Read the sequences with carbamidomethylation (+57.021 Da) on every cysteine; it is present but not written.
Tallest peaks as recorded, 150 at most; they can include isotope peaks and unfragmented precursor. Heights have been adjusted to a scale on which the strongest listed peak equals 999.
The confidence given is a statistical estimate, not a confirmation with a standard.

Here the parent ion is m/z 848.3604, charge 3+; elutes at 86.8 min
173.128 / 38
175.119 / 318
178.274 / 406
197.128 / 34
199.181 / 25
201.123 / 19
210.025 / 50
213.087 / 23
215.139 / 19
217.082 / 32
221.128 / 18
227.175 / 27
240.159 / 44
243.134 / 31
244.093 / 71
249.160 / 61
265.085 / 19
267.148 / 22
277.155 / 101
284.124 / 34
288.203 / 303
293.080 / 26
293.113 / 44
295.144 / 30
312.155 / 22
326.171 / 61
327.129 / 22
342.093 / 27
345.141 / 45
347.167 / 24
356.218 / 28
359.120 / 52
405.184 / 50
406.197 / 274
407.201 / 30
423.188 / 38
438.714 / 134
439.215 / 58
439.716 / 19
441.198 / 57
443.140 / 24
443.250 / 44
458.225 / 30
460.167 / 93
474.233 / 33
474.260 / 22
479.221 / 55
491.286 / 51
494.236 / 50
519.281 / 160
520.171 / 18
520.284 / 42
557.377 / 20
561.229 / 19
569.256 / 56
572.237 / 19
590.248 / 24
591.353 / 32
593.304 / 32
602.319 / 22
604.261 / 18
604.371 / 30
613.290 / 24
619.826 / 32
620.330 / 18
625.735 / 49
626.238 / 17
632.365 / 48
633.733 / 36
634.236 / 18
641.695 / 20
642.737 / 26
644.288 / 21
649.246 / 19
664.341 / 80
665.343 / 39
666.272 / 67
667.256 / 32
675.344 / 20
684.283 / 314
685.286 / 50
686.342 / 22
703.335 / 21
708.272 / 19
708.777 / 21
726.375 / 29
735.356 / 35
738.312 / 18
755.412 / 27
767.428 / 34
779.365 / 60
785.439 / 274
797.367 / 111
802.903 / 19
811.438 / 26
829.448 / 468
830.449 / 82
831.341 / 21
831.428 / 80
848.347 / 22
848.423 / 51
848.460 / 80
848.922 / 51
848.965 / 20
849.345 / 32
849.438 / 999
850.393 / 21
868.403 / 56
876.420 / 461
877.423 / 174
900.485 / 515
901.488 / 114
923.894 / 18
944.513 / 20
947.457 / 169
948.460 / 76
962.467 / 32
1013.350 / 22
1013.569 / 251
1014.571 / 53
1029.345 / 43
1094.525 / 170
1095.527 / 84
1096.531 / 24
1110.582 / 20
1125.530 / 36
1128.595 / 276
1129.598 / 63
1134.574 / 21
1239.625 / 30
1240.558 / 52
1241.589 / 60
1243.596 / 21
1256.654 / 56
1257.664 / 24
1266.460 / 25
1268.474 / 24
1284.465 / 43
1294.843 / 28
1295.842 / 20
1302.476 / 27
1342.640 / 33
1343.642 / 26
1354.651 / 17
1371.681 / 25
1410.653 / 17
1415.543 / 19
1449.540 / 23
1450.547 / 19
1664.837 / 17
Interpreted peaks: 175.119 -> y1; 244.093 -> internal GDA; 265.085 -> a2; 284.124 -> internal APD; 293.080 -> b2; 345.141 -> internal GDAT; 347.167 -> y3; 359.120 -> internal DGDA; 438.714 -> y8(2+); 439.215 -> y8(2+) iso1; 439.716 -> y8(2+) iso2; 474.233 -> y9(2+); 494.236 -> y4; 520.171 -> b5-18; 593.304 -> y5; 664.341 -> y6; 665.343 -> y6 iso1; 779.365 -> y7; 876.420 -> y8; 877.423 -> y8 iso1; 947.457 -> y9; 948.460 -> y9 iso1; 1029.345 -> b10; 1094.525 -> y10; 1095.527 -> y10 iso1; 1096.531 -> y10 iso2; 1241.589 -> y11; 1284.465 -> b13-18; 1302.476 -> b13; 1342.640 -> y12; 1343.642 -> y12 iso1; 1449.540 -> b14; 1450.547 -> b14 iso1
Suggested sequence: M[+31.9898]EGSTGFDGDATTFFAPDAVFGDR
Estimated confidence: 0.85
Other possibilities: something unlisted (0.15)
Precursor error: -0.0 ppm; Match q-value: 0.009; Protein's organism: Saccharomyces cerevisiae; Neutral mass: 2542.059 Da

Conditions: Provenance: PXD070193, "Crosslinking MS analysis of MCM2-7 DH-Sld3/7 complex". This one is from Saccharomyces cerevisiae. Recorded for this sample: run type: fraction series; material: purified MCM2-7 double hexamer-Sld3/Sld7 protein complex; treatment: BS3 crosslinking; dose: 5 mM BS3; extract: tryptic peptides, size exclusion enriched crosslinked peptides; fraction: SEC fraction 8. Peptides were produced with trypsin as the protease. Analysis was carried out on Orbitrap Fusion Lumos.